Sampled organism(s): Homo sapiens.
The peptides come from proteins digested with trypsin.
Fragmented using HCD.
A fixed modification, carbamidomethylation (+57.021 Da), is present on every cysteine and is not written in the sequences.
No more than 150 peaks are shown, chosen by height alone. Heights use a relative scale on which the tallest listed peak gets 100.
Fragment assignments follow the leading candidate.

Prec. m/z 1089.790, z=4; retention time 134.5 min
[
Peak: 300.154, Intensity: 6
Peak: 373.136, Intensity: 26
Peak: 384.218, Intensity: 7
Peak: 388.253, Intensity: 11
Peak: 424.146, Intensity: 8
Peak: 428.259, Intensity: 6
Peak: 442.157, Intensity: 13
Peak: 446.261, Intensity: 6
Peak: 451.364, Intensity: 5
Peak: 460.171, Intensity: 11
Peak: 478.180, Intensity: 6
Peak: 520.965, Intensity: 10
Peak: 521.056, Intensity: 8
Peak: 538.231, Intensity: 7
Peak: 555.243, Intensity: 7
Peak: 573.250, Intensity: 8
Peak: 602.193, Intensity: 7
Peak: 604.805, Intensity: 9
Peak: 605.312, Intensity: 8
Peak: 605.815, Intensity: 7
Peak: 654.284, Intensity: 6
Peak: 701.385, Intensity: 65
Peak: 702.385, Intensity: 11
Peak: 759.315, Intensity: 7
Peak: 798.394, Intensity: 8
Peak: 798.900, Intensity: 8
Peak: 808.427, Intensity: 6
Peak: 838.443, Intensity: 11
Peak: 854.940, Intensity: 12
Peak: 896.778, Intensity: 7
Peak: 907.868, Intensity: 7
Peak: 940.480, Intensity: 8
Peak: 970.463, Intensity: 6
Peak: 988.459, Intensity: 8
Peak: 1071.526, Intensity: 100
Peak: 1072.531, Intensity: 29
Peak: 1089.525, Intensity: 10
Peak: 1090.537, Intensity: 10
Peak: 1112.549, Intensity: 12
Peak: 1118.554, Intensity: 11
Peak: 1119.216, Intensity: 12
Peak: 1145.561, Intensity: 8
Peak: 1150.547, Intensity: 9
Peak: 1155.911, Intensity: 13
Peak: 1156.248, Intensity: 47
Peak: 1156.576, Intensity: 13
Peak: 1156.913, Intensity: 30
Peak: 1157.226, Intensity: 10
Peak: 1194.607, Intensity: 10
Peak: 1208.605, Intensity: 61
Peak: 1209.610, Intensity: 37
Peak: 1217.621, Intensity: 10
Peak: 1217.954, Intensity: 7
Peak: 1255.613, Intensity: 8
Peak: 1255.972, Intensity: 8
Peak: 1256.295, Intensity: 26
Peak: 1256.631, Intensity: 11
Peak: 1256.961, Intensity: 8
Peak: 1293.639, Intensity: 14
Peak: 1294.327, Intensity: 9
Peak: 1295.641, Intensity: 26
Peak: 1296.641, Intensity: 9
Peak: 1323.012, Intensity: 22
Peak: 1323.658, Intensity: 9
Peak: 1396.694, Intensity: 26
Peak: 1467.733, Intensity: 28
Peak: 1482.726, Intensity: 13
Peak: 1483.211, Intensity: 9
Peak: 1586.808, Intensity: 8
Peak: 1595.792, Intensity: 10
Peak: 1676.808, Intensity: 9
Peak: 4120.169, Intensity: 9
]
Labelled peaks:
ion	m/z
y3 +LQK	388.253
y6 +PTD	701.385
y7 +H	838.443
y10 +PCL	1208.605
y10^2+	604.805
y11 +S	1295.641
y12 +T	1396.694
y13 +A	1467.733
y14 +Q	1595.792
y14^2+	798.394
y15^2+ +I	854.940
y17^2+ +GN	940.480
y29^2+	1676.808
y30^3+ +I	1155.911
y33^3+ +DAI	1255.613
b5	478.180
b4-H2O	373.136
b5-H2O	460.171
b6-H2O	573.250
b8-H2O	759.315
internal LDA	300.154
y10^2+ isotope	605.312
y10^2+ 2nd isotope	605.815
y6 isotope	702.385
y14^2+ isotope	798.900
y30^3+ isotope	1156.248
y30^3+ 2nd isotope	1156.576
y30^3+ 3rd isotope	1156.913
y10 isotope	1209.610
y11 isotope	1296.641
Sequences that fit:
* DSSTSLDAIIEFLNYHNEVDIVGNIQATSPCLHPTDLQK picked at isotope +1, 70%
* DSSTSLDAIIEFLN(deam)YHNEVDIVGNIQATSPCLHPTDLQK, 10%
* DSSTSLDAIIEFLNYHN(deam)EVDIVGNIQATSPCLHPTDLQK, 10%
Protein's organism: Homo sapiens
Neutral mass: 4355.131 Da (M+1 peak)